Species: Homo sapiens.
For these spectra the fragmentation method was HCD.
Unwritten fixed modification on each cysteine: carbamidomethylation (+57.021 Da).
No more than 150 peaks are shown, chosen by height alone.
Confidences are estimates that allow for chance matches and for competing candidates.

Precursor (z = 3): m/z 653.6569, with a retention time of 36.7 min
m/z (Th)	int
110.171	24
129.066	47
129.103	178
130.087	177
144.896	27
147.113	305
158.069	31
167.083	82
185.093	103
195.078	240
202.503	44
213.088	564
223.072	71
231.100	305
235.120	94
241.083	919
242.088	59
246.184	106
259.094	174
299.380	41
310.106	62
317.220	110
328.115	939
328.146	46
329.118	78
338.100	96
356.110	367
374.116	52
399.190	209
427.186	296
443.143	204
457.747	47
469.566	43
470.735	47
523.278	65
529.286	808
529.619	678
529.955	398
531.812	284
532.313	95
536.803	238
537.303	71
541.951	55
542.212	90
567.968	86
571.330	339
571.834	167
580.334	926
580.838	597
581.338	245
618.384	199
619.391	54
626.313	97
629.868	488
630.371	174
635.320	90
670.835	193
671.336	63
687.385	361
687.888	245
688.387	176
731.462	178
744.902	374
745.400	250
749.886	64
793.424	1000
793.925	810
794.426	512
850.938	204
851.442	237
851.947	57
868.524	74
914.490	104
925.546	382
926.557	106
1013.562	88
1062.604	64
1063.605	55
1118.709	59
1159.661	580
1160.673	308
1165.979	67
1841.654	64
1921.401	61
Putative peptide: EEDPDDVPHGHITSLAVK
Certainty: firm, 99%
Elemental formula: C84H131N23O31 | Calculated mass: 1957.9381 Da | Error: +5.5 ppm | Protein match: N-alpha-acetyltransferase 10 (NAA10, P41227) | Residues: 61-78 | Taxon: Homo sapiens | Precursor neutral mass: 1957.949 Da | Order not shown by the fragments: T13-L15
Peak assignments: 129.10 [y1-H2O], 130.09 [y1-NH3], 147.11 [y1], 185.09 [internal-DP-CO], 213.09 [internal-DP], 231.10 [a2], 235.12 [internal-PH], 241.08 [b2-H2O], 242.09 [b2-H2O isotope], 246.18 [y2], 259.09 [b2], 317.22 [y3], 328.12 [internal-DPD], 329.12 [internal-DPD isotope], 356.11 [b3-H2O], 374.12 [b3], 427.19 [internal-PDDV], 443.14 [internal-DPDD], 529.29 [y15^3+], 529.62 [y15^3+ isotope], 529.96 [y15^3+ 2nd isotope], 531.81 [y10^2+], 532.31 [y10^2+ isotope], 571.33 [y11-H2O^2+], 571.83 [y11-H2O^2+ isotope], 580.33 [y11^2+], 580.84 [y11^2+ isotope], 581.34 [y11^2+ 2nd isotope], 618.38 [y6], 619.39 [y6 isotope], 629.87 [y12^2+], 630.37 [y12^2+ isotope], 687.39 [y13^2+], 687.89 [y13^2+ isotope], 688.39 [y13^2+ 2nd isotope], 731.46 [y7], 744.90 [y14^2+], 745.40 [y14^2+ isotope], 793.42 [y15^2+], 793.93 [y15^2+ isotope], 794.43 [y15^2+ 2nd isotope], 850.94 [y16^2+], 851.44 [y16^2+ isotope], 851.95 [y16^2+ 2nd isotope], 868.52 [y8], 925.55 [y9], 926.56 [y9 isotope], 1062.60 [y10], 1063.61 [y10 isotope], 1159.66 [y11], 1160.67 [y11 isotope]